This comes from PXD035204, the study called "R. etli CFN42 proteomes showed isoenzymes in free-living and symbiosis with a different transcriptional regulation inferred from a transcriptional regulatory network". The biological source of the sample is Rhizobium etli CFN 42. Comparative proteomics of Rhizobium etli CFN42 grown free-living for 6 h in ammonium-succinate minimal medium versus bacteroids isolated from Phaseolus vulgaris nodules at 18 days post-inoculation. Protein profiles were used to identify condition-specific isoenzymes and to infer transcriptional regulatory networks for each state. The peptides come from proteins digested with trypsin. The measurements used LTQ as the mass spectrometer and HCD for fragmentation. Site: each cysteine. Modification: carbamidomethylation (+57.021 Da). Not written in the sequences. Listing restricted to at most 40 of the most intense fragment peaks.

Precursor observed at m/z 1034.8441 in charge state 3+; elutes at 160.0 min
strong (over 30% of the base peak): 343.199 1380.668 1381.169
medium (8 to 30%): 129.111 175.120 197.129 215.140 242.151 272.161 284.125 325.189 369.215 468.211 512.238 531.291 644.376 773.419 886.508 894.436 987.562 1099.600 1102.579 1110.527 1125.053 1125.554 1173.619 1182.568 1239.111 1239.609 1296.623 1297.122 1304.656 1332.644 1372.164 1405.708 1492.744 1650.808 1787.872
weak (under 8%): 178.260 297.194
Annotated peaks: 175.12 -> y1 +R, 531.29 -> y5, 644.38 -> y6 +L, 773.42 -> y7 +E, 886.51 -> y8 +I, 1102.58 -> y10 +DT, 1173.62 -> y11 +A, 1304.66 -> y12 +M, 1405.71 -> y13 +T, 1492.74 -> y14 +S, 1650.81 -> y16 +GT, 1787.87 -> y17 +H, 894.44 -> y17^2+, 1125.05 -> y21^2+, 1182.57 -> y22^2+ +D, 1239.11 -> y23^2+ +I, 1296.62 -> y24^2+ +D, 1380.67 -> y26^2+ +PA, 242.15 -> b3 +AGL, 343.20 -> b4 +T, 1372.16 -> y26-NH3^2+, 325.19 -> b4-H2O, 197.13 -> internal-LT-H2O, 215.14 -> internal-LT, 272.16 -> internal-GLT, 284.13 -> internal-PAD, 369.22 -> internal-GLTP, 512.24 -> internal-PADID, 1125.55 -> y21^2+ isotope, 1239.61 -> y23^2+ isotope, 1297.12 -> y24^2+ isotope, 1381.17 -> y26^2+ isotope
Sequences that fit:
1) AGLTPADIDYINAHGTSTMADTIELGAVER, probability 99%
Modifications: none | Formula: C132H212N36O48S | Calculated monoisotopic mass: 3101.4975 Da | Mass error: +4.2 ppm | Intensity explained: 87% | Protein's organism: Rhizobium etli | Neutral mass: 3101.510 Da